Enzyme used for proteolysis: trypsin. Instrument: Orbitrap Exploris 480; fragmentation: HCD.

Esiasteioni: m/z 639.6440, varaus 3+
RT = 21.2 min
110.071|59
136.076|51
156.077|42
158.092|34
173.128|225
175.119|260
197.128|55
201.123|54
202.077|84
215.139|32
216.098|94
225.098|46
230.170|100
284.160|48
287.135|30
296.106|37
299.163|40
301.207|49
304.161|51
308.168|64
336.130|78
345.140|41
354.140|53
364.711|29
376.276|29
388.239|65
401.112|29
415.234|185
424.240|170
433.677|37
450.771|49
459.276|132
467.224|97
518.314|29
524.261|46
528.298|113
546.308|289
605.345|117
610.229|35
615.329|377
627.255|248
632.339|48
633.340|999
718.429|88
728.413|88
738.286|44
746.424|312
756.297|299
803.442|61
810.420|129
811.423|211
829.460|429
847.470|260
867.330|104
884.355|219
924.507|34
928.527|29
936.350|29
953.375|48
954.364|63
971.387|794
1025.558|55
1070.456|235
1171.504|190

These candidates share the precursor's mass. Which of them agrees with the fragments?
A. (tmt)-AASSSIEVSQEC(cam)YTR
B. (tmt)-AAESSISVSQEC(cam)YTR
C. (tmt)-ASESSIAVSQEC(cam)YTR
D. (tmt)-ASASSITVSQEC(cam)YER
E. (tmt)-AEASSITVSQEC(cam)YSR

D, peptide (tmt)-ASASSITVSQEC(cam)YER. For the b and y ions, the match counts are 7 for A, 2 for B, 3 for C, 16 for D and 2 for E.

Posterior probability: 99%
Annotation: [(175.119, "y1"), (304.161, "y2"), (467.224, "y3"), (627.255, "y4"), (756.297, "y5"), (884.355, "y6"), (971.387, "y7"), (1070.456, "y8"), (1171.504, "y9"), (301.207, "b1"), (388.239, "b2"), (459.276, "b3"), (546.308, "b4"), (633.340, "b5"), (746.424, "b6"), (847.470, "b7"), (158.092, "y1-NH3"), (287.135, "y2-NH3"), (610.229, "y4-NH3"), (738.286, "y5-H2O"), (867.330, "y6-NH3"), (433.677, "y6-H2O(2+)"), (953.375, "y7-H2O"), (954.364, "y7-NH3"), (528.298, "b4-H2O"), (615.329, "b5-H2O"), (728.413, "b6-H2O"), (829.460, "b7-H2O"), (928.527, "b8-H2O"), (518.314, "a4"), (605.345, "a5"), (718.429, "a6"), (173.128, "internal SI-CO"), (197.128, "internal IT-H2O"), (201.123, "internal SI"), (215.139, "internal IT"), (216.098, "internal SQ"), (345.140, "internal SQE"), (136.076, "immonium Y"), (230.170, "tag ion")]